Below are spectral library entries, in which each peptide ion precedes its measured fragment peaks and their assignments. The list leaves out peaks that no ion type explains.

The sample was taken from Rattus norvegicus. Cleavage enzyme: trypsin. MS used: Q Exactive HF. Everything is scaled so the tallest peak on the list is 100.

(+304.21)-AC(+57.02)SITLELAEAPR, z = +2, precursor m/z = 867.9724
175.119 : 4 [y1]; 255.145 : 4 [y2-NH3]; 272.172 : 3 [y2]; 305.214 : 5 [cleaved tag];
326.182 : 2 [y3-NH3]; 343.209 : 8 [y3]; 348.257 : 4 [a1]; 376.251 : 6 [b1];
536.282 : 2 [b2]; 543.289 : 2 [y5]; 623.314 : 2 [b3]; 736.399 : 4 [b4];
785.416 : 2 [y7]; 819.435 : 2 [b5-H2O]; 837.444 : 4 [b5]; 858.964 : 3 [parent-H2O^2+];
898.500 : 2 [y8]; 932.519 : 3 [b6-H2O]; 950.530 : 3 [b6]; 999.546 : 5 [y9];
1079.573 : 7 [b7]; 1112.631 : 2 [y10]; 1192.657 : 2 [b8]; 1199.661 : 5 [y11];
1263.695 : 2 [b9]; 1359.694 : 8 [y12]; 1392.739 : 2 [b10]; 1734.934 : 100 [parent]
Confidence in the match: confident

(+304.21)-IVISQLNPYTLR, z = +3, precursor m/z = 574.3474
136.076 : 3 [immonium Y]; 158.092 : 2 [y1-NH3]; 175.119 : 12 [y1]; 183.113 : 5 [int(IS-H2O)];
197.128 : 3 [int(TL-H2O)]; 198.087 : 2 [int(SQ-H2O)]; 201.123 : 2 [int(IS)]; 215.139 : 2 [int(TL)];
216.098 : 11 [int(SQ)]; 228.134 : 3 [int(LN)]; 233.128 : 5 [int(PY-CO)]; 261.124 : 3 [int(PY)];
271.176 : 2 [y2-NH3]; 288.203 : 3 [y2]; 305.214 : 4 [cleaved tag]; 344.160 : 2 [int(PYT-H2O)];
362.171 : 4 [int(PYT)]; 372.224 : 2 [y3-NH3]; 389.251 : 9 [y3]; 390.303 : 8 [a1];
418.298 : 41 [b1]; 489.372 : 3 [a2]; 517.366 : 94 [b2]; 552.314 : 11 [y4];
602.456 : 3 [a3]; 630.451 : 47 [b3]; 631.357 : 3 [y5-H2O]; 632.340 : 8 [y5-NH3];
649.366 : 100 [y5]; 699.472 : 24 [b4-H2O]; 717.482 : 20 [b4]; 745.399 : 2 [y6-H2O];
746.383 : 6 [y6-NH3]; 763.409 : 53 [y6]; 817.546 : 4 [a5]; 827.530 : 15 [b5-H2O];
845.541 : 24 [b5]; 876.493 : 27 [y7]; 958.624 : 3 [b6]; 987.525 : 4 [y8-NH3];
1004.552 : 5 [y8]; 1074.558 : 4 [y9-NH3]; 1091.584 : 9 [y9]
Confidence in the match: confident

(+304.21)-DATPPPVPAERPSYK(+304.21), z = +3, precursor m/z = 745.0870
305.214 : 2 [cleaved tag]; 391.234 : 4 [int(PPPV)]; 420.241 : 10 [b1]; 451.320 : 2 [y1];
463.284 : 2 [a2]; 491.278 : 8 [b2]; 564.331 : 4 [a3]; 574.315 : 5 [b3-H2O];
592.326 : 27 [b3]; 671.368 : 3 [b4-H2O]; 689.379 : 3 [b4]; 798.468 : 8 [y4];
954.566 : 4 [y5]; 982.553 : 3 [b7]; 1234.675 : 5 [y8-NH3]; 1251.701 : 16 [y8];
1350.772 : 2 [y9]; 1435.786 : 4 [b11]; 1447.823 : 15 [y10]; 1527.849 : 2 [y11-NH3];
1544.875 : 35 [y11]; 1624.902 : 4 [y12-NH3]; 1641.927 : 67 [y12]; 1742.974 : 5 [y13];
1814.011 : 6 [y14]; 2233.246 : 100 [parent]
Confidence in the match: confident

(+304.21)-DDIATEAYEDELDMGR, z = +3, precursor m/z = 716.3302
136.076 : 39 [immonium Y]; 158.092 : 4 [y1-NH3]; 175.119 : 10 [y1]; 231.097 : 8 [y4-NH3^2+];
232.140 : 7 [y2]; 245.077 : 4 [int(ED)]; 265.118 : 4 [int(YE-CO)]; 293.113 : 4 [int(YE)];
305.214 : 3 [cleaved tag]; 363.181 : 31 [y3]; 420.241 : 4 [b1]; 478.208 : 12 [y4];
535.268 : 44 [b2]; 591.292 : 13 [y5]; 620.357 : 5 [a3]; 648.352 : 60 [b3];
702.323 : 4 [y6-H2O]; 719.385 : 100 [b4]; 720.334 : 20 [y6]; 802.426 : 53 [b5-H2O];
820.436 : 19 [b5]; 835.361 : 38 [y7]; 931.469 : 24 [b6-H2O]; 946.392 : 9 [y8-H2O];
949.479 : 17 [b6]; 964.404 : 37 [y8]; 1020.517 : 22 [b7]; 1127.467 : 38 [y9];
1198.504 : 21 [y10]; 1327.546 : 6 [y11]; 1428.593 : 4 [y12]
Confidence in the match: confident